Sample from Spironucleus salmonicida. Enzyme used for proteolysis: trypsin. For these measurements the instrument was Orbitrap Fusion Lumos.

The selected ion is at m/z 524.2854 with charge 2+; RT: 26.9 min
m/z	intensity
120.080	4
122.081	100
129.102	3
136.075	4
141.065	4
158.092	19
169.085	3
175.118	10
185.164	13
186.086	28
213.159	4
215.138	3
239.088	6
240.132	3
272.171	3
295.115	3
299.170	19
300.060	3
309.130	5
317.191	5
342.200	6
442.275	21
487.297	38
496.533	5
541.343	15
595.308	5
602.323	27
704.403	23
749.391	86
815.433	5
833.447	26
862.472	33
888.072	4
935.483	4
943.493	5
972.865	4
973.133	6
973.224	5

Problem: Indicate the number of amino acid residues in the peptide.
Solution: A total of 10 residues.

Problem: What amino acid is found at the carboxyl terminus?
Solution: Arginine, R.

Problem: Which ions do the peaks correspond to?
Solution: 120.080 imm. F; 158.092 a2; 175.118 y1; 186.086 b2; 299.170 b3; 317.191 y3; 487.297 y5; 602.323 y6; 749.391 y7; 862.472 y8

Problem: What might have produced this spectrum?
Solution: NAIFDGLAAR (strong)